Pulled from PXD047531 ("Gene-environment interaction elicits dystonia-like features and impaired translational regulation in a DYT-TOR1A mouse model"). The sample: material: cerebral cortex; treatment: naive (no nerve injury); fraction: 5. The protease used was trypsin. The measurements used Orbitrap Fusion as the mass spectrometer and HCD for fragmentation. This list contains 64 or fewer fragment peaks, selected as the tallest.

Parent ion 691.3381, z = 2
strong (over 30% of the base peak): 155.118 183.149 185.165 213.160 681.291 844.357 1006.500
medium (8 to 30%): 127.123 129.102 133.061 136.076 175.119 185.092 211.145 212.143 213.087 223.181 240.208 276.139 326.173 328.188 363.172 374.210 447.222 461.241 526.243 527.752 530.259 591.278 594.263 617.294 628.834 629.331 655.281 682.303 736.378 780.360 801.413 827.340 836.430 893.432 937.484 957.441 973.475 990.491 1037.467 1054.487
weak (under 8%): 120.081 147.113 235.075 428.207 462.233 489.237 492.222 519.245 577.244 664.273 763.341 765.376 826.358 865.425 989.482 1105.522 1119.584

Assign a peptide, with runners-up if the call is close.
LVDPLYSM[Oxidation]KEGN, 99%

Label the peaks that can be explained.
133.061 y1 | 136.076 Imm-Y | 185.165 a2 | 213.160 b2 | 326.173 int. DPL | 328.188 b3 | 363.172 int. SM[Oxidation]K | 374.210 int. PLY | 447.222 y4 | 461.241 int. PLYS | 489.237 int. DPLY | 519.245 y9-NH3++ | 527.752 y9++ | 530.259 y5-CH4SO | 594.263 y5 | 617.294 y6-CH4SO | 664.273 y6-NH3 | 681.291 y6 | 736.378 int. PLYSM[Oxidation]K | 780.360 y7-CH4SO | 826.358 y7-H2O | 827.340 y7-NH3 | 844.357 y7 | 957.441 y8 | 990.491 y9-CH4SO | 1037.467 y9-NH3 | 1054.487 y9 | 1105.522 y10-CH4SO

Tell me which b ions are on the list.
b2 and b3.